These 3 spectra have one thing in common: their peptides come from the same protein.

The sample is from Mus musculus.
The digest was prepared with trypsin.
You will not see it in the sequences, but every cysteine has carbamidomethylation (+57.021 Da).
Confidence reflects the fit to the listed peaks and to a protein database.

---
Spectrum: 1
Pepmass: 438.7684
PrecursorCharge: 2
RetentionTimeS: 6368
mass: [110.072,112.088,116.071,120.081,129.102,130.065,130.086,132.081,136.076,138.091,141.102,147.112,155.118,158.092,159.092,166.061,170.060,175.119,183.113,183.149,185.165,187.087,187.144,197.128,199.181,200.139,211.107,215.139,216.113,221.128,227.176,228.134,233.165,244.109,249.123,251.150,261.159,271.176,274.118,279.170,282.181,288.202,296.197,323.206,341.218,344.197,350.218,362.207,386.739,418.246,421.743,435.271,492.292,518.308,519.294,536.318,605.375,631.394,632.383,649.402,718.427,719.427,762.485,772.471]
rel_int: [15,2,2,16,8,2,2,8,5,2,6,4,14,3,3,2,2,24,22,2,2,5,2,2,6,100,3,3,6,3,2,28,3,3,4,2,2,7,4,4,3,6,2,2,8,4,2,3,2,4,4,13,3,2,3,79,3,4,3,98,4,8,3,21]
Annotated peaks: {"a2": 200.14, "y5": 649.40, "y4": 536.32, "b2": 228.13, "y1": 175.12, "imm. F": 120.08, "y3": 435.27, "b3": 341.22, "y2-NH3": 271.18, "y2": 288.20, "internal LI-CO": 199.18, "y3-NH3": 418.25, "internal ITF-H2O": 344.20, "internal TF": 249.12, "y5-H2O": 631.39, "internal ITF": 362.21, "y6": 762.49, "internal IT": 215.14, "y1-NH3": 158.09, "y4-NH3": 519.29, "internal TF-CO": 221.13, "internal FL-CO": 233.17, "b2-NH3": 211.11, "internal FL": 261.16, "b3-H2O": 323.21, "imm. R-NH3": 112.09, "internal LI": 227.18, "internal IT-CO": 187.14, "y4-H2O": 518.31, "internal IT-H2O": 197.13}
Best hit: NLITFLR - firm, 99%

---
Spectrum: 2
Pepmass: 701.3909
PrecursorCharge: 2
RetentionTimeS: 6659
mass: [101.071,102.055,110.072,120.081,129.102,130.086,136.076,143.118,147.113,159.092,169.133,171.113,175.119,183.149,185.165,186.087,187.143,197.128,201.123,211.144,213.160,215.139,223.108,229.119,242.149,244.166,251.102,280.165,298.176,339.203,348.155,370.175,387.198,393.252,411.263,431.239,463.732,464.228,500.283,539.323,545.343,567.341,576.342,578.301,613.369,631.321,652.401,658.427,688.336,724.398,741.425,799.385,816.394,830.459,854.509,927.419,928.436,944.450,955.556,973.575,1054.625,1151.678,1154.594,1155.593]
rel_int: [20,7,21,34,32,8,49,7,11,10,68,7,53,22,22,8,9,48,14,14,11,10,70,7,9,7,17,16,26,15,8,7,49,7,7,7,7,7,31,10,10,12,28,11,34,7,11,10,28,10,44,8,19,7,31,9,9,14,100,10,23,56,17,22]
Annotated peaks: {"y8": 955.56, "a2": 223.11, "internal PV-CO": 169.13, "y10": 1151.68, "y1": 175.12, "imm. Y": 136.08, "y3": 387.20, "internal PV": 197.13, "y6": 741.43, "y5": 613.37, "y7": 854.51, "y4": 500.28, "y10++": 576.34, "internal PVT": 298.18, "y9": 1054.63, "internal LP-CO": 183.15, "imm. Q": 101.07, "b2": 251.10, "internal PVT-H2O": 280.17, "internal LP": 211.14, "internal VT": 201.12, "y10-H2O++": 567.34, "internal PVTLQL": 652.40, "y6-NH3": 724.40, "internal PVTLQ": 539.32, "internal TL": 215.14, "internal TL-CO": 187.14, "internal LQ": 242.15, "b3": 348.16, "internal PVTL": 411.26, "y3-NH3": 370.18}
Best hit: SYPVTLQLLPDR - firm, 99%

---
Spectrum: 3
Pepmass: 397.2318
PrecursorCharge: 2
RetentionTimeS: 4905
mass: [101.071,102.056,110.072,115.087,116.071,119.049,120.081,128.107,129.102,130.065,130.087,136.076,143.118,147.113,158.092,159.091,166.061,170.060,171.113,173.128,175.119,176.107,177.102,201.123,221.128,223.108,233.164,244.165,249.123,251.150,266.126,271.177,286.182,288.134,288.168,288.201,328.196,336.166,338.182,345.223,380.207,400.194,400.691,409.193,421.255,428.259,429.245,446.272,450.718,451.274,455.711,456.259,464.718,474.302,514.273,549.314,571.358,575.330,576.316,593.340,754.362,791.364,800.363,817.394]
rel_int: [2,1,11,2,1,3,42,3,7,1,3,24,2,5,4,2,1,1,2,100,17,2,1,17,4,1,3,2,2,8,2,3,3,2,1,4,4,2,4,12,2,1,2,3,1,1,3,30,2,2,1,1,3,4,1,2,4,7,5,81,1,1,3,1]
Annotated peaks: {"a2": 173.13, "y5": 593.34, "imm. F": 120.08, "y4": 446.27, "b2": 201.12, "y1": 175.12, "y3": 345.22, "y5-H2O": 575.33, "y5-NH3": 576.32, "internal FT-CO": 221.13, "y1-NH3": 158.09, "y2": 288.20, "y3-NH3": 328.20, "y4-NH3": 429.25, "y2-NH3": 271.18, "internal FT": 249.12, "internal GL-CO": 143.12, "internal GL": 171.11, "y5-H2O++": 288.17, "y4-H2O": 428.26}
Best hit: SLFTGLR - firm, 99%

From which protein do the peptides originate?
NAD(P)H oxidase (H2O2-forming) (Duox2, A0A494BAW1).